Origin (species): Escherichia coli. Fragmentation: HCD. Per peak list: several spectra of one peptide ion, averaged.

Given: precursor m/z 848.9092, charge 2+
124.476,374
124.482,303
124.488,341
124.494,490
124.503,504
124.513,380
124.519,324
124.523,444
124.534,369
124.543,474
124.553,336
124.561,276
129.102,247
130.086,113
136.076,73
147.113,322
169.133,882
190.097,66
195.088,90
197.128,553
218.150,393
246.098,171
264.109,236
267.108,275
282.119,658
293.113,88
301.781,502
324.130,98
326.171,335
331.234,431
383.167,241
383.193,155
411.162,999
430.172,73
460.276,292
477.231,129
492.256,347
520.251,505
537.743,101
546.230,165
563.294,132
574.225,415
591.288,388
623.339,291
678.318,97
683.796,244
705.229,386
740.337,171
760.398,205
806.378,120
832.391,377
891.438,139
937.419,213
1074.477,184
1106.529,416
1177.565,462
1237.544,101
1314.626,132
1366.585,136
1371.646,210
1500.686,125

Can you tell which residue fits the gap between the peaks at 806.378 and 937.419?
It works out to 131.041, which fits methionine (M) (residue mass 131.040).

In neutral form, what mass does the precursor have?
1695.804 Da, found by subtracting 1.00728 from the m/z and multiplying the difference by 2.

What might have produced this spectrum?
PVEGHASQMHYELAK
Est. probability: 0.99

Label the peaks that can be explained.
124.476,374 ?
124.482,303 ?
124.488,341 ?
124.494,490 ?
124.503,504 ?
124.513,380 ?
124.519,324 ?
124.523,444 ?
124.534,369 ?
124.543,474 ?
124.553,336 ?
124.561,276 ?
129.102,247 y1-18
130.086,113 y1-17
136.076,73 imm. Y
147.113,322 y1
169.133,882 a2
190.097,66 ?
195.088,90 GH internal
197.128,553 b2
218.150,393 y2
246.098,171 ?
264.109,236 ?
267.108,275 ?
282.119,658 ?
293.113,88 YE internal
301.781,502 ?
324.130,98 EGH internal
326.171,335 b3
331.234,431 y3
383.167,241 ?
383.193,155 b4
411.162,999 ?
430.172,73 HYE internal
460.276,292 y4
477.231,129 YELA internal
492.256,347 a5
520.251,505 b5
537.743,101 b10^2+
546.230,165 ?
563.294,132 a6
574.225,415 ?
591.288,388 b6
623.339,291 y5
678.318,97 b7
683.796,244 b12^2+
705.229,386 ?
740.337,171 b13^2+
760.398,205 y6
806.378,120 b8
832.391,377 ?
891.438,139 y7
937.419,213 b9
1074.477,184 b10
1106.529,416 y9
1177.565,462 y10
1237.544,101 b11
1314.626,132 y11
1366.585,136 b12
1371.646,210 y12
1500.686,125 y13

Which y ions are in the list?
y1, y2, y3, y4, y5, y6, y7, y9, y10, y11, y12 and y13.